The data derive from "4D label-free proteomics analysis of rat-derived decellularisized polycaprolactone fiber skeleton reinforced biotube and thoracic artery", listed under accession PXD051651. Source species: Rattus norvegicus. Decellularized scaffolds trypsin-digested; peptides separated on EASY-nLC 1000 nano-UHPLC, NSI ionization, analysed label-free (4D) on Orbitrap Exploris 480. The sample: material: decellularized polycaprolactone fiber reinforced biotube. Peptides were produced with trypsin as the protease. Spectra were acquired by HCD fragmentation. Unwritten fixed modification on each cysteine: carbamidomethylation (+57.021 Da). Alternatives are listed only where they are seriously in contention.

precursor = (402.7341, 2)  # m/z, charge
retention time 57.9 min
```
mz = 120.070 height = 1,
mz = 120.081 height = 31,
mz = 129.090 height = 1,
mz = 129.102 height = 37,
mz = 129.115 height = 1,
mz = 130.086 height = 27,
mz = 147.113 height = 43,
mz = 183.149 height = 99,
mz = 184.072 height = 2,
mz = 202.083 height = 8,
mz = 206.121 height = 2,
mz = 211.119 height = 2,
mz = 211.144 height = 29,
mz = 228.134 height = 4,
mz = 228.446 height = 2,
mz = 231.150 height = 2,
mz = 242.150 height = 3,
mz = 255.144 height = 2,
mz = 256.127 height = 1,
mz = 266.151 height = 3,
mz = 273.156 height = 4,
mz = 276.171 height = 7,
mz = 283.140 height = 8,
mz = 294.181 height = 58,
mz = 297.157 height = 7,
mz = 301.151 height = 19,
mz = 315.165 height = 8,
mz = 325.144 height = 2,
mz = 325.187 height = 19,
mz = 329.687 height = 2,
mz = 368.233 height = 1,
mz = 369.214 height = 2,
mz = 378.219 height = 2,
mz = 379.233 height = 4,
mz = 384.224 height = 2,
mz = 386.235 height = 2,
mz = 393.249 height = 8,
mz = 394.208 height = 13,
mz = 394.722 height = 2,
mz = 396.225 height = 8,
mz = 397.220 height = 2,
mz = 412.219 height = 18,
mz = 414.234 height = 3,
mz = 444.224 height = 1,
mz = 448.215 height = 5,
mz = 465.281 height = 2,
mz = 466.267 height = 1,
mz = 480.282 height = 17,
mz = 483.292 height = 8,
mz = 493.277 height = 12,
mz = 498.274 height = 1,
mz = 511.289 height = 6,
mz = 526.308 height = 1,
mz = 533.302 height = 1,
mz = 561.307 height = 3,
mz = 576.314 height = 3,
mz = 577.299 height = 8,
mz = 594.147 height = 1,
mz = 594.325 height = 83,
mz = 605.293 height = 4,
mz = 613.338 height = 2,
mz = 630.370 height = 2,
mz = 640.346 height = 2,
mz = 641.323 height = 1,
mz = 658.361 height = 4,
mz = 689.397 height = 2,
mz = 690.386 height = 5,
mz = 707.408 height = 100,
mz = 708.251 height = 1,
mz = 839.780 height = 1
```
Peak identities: 120.08 is imm(F); 129.10 is y1-H2O; 130.09 is y1-NH3; 147.11 is y1; 183.15 is a2; 184.07 is internal NS-H2O; 202.08 is internal NS; 211.14 is b2; 228.13 is internal LN; 276.17 is y2-H2O; 283.14 is internal NSV-H2O; 294.18 is y2; 297.16 is internal LNS-H2O; 301.15 is internal NSV; 315.17 is internal LNS; 325.19 is b3; 384.22 is a4; 393.25 is y3; 394.21 is b4-H2O; 412.22 is b4; 414.23 is internal LNSV; 480.28 is y4; 483.29 is a5; 493.28 is b5-H2O; 511.29 is b5; 576.31 is y5-H2O; 577.30 is y5-NH3; 594.33 is y5; 640.35 is b6-H2O; 641.32 is b6-NH3; 658.36 is b6; 689.40 is y6-H2O; 690.39 is y6-NH3; 707.41 is y6
Peptide candidates:
* PLNSVFK: firm, 99%
Molecular formula: C38H61N9O10
Calculated monoisotopic mass: 803.4541 Da
Precursor error: -0.6 ppm
Share of listed intensity explained: 90%
Backbone bonds with an ion: 6 of 6
Source protein: Transforming growth factor-beta-induced protein ig-h3 (Tgfbi, D4A8G5)
Location: 415-421
Organism: Rattus norvegicus
Peptide ends: one end was not made by the enzyme
Stretches of unproven order: none